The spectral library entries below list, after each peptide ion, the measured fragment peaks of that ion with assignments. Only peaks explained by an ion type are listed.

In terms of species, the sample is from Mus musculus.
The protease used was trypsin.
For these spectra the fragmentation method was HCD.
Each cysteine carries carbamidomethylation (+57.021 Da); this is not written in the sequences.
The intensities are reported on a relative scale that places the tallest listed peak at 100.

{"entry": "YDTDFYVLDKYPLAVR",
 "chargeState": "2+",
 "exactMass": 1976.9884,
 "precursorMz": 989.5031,
 "data": [[136.076, 36, "immonium Y"], [175.119, 29, "y1"], [217.082, 7, "int(DT)"], [251.102, 9, "a2"], [263.103, 8, "int(DF)"], [274.186, 6, "y2"], [279.097, 31, "b2"], [283.145, 11, "int(FY-CO)"], [311.138, 14, "int(FY)"], [332.109, 11, "int(DTD)"], [364.151, 17, "int(TDF)"], [380.143, 10, "b3"], [410.205, 7, "int(FYV)"], [426.164, 13, "int(DFY)"], [477.162, 11, "b4-H2O"], [479.174, 12, "int(DTDF)"], [495.173, 23, "b4"], [527.211, 7, "int(TDFY)"], [538.337, 7, "y5-NH3"], [555.362, 54, "y5"], [624.230, 8, "b5-H2O"], [642.241, 19, "b5"], [668.884, 7, "y11 2+"], [718.426, 39, "y6"], [742.421, 7, "y12 2+"], [787.291, 7, "b6-H2O"], [805.306, 10, "b6"], [846.520, 80, "y7"], [850.456, 10, "y14 2+"], [961.548, 61, "y8"], [1074.632, 100, "y9"], [1173.700, 68, "y10"], [1336.764, 50, "y11"], [1483.834, 15, "y12"], [1598.856, 7, "y13"]]}
P(correct): 0.99